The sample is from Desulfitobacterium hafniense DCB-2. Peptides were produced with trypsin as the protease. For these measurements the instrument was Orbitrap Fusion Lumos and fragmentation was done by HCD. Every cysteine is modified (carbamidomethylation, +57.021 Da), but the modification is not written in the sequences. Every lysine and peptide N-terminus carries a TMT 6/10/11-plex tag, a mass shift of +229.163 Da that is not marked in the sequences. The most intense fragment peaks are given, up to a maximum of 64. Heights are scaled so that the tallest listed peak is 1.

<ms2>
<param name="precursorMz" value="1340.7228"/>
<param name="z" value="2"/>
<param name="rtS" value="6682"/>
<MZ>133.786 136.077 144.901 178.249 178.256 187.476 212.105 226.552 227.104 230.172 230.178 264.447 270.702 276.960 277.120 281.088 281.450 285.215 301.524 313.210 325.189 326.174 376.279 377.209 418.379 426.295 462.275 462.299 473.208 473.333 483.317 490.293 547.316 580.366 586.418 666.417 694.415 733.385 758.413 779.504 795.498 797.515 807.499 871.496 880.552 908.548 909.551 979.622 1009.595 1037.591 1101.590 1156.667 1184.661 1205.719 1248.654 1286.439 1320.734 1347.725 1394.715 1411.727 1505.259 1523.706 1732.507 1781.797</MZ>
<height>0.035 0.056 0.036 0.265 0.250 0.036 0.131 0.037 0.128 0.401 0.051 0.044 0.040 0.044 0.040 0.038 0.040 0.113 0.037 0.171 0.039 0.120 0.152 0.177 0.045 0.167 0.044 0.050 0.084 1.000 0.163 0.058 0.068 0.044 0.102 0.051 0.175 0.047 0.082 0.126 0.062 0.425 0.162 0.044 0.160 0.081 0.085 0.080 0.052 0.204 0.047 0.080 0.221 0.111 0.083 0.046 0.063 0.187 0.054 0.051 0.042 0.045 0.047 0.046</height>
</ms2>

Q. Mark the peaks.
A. 376.279: y1+, 473.333: y2+, 586.418: y3+, 797.515: y5+, 377.209: b1+, 490.293: b2+, 547.316: b3+, 758.413: b5+, 871.496: b6+, 1101.590: b8+, 1248.654: b9+, 1411.727: b10+, 880.552: y6-CH4SO+, 979.622: y7-CH4SO+, 1205.719: y9-CH4SO+, 426.295: b2-CH4SO+, 483.317: b3-CH4SO+, 580.366: b4-CH4SO+, 694.415: b5-CH4SO+, 807.499: b6-CH4SO+, 908.548: b7-CH4SO+, 1037.591: b8-CH4SO+, 1184.661: b9-CH4SO+, 1347.725: b10-CH4SO+, 462.299: a2+, 325.189: int(PNI), 326.174: int(PEV), 473.208: int(PEVM[Oxidation]), 136.077: imm Y, 230.172: cleaved tag, 909.551: b7-CH4SO+ isotope

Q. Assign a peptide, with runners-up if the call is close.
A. M[Oxidation]LGPNITEFYPEVM[Oxidation]PNLPK [0.99]